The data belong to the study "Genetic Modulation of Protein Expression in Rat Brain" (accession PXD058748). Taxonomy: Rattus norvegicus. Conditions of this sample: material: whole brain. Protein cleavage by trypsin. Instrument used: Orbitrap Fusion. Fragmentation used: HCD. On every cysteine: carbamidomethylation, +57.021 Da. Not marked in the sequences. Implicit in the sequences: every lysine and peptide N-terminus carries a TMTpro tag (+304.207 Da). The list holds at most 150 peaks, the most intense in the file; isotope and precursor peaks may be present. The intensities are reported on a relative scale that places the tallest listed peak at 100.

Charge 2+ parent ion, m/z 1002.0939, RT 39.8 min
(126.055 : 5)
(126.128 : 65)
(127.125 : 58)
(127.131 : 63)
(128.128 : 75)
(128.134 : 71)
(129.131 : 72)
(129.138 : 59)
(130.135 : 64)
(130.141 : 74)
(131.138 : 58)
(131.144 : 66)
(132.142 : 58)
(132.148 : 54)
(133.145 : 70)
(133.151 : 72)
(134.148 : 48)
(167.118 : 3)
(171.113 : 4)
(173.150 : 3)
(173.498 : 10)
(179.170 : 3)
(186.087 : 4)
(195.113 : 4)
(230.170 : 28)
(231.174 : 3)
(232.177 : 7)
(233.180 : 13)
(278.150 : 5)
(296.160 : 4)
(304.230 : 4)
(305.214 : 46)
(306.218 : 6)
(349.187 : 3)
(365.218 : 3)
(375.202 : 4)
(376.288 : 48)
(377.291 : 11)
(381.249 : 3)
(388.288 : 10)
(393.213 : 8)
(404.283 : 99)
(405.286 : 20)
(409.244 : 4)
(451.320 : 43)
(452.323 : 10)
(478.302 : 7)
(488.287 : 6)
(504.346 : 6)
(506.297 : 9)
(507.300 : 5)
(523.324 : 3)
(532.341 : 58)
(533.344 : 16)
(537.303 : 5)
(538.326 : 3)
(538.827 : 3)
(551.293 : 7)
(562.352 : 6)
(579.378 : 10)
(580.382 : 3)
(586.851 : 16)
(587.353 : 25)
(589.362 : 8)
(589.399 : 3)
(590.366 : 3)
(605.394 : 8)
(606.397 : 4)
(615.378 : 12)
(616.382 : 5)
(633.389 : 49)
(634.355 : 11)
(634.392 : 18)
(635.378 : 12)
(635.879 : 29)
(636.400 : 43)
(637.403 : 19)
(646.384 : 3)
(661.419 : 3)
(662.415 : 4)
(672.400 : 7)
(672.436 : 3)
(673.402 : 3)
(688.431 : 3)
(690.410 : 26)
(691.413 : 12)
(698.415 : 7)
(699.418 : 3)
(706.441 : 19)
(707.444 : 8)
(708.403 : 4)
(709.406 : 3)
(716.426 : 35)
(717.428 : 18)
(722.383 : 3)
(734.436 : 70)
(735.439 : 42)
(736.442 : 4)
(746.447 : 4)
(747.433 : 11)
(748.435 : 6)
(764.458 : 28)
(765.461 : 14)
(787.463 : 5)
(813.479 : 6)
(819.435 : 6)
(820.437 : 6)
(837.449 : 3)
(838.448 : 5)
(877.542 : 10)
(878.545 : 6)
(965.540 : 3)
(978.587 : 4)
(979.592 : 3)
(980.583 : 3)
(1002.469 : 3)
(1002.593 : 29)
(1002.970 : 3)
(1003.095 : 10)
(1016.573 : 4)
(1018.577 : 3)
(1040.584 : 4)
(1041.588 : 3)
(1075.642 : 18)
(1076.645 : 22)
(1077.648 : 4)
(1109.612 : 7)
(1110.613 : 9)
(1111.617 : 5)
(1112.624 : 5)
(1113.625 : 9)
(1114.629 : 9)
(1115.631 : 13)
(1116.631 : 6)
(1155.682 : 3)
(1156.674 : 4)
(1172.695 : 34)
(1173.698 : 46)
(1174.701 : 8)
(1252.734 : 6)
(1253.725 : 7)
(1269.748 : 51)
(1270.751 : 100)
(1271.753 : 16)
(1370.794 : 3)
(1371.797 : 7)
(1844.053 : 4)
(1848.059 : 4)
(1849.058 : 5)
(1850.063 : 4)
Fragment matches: 451.32 y1 | 579.38 y2 | 636.40 y3 | 764.46 y4 | 877.54 y5 | 978.59 y6 | 1075.64 y7 | 538.33 y7²⁺ | 1172.70 y8 | 586.85 y8²⁺ | 1269.75 y9 | 635.38 y9²⁺ | 1370.79 y10 | 404.28 b1 | 532.34 b2 | 633.39 b3 | 734.44 b4 | 562.35 y2-NH3 | 746.45 y4-H2O | 747.43 y4-NH3 | 615.38 b3-H2O | 716.43 b4-H2O | 813.48 b5-H2O | 1109.61 b8-NH3 | 376.29 a1 | 504.35 a2 | 605.39 a3 | 706.44 a4 | 167.12 internal-PP-CO | 186.09 internal-QG | 195.11 internal-PP | 278.15 internal-TPP-H2O | 296.16 internal-TPP | 393.21 internal-TPPP | 409.24 internal-PPTI | 506.30 internal-PPPTI | 537.30 internal-PPTIQ | 634.36 internal-PPPTIQ | 305.21 intact tag | 126.13 reporter | 127.13 reporter | 127.13 reporter | 128.13 reporter | 128.13 reporter | 129.13 reporter | 129.14 reporter | 130.14 reporter | 130.14 reporter | 131.14 reporter | 131.14 reporter | 132.14 reporter | 132.15 reporter | 133.15 reporter | 133.15 reporter | 134.15 reporter | 306.22 intact tag isotope | 377.29 a1 isotope | 405.29 b1 isotope | 452.32 y1 isotope | 507.30 internal-PPPTI isotope | 533.34 b2 isotope | 538.83 y7²⁺ isotope | 580.38 y2 isotope | 606.40 a3 isotope | 616.38 b3-H2O isotope | 634.39 b3 isotope | 637.40 y3 isotope | 707.44 a4 isotope | 717.43 b4-H2O isotope | 735.44 b4 isotope | 736.44 b4 2nd isotope | 748.44 y4-NH3 isotope | 765.46 y4 isotope | 878.55 y5 isotope | 979.59 y6 isotope | 1076.65 y7 isotope | 1077.65 y7 2nd isotope | 1110.61 b8-NH3 isotope | 1111.62 b8-NH3 2nd isotope | 1112.62 b8-NH3 3rd isotope | 1173.70 y8 isotope | 1174.70 y8 2nd isotope
Candidate sequences:
- VQTTPPPTIQGQK (confident)
Precursor mass error: +1.2 ppm
Cleavages seen: 12 of 12
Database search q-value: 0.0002
Neutral mass: 2002.173 Da
Order taken from the database: none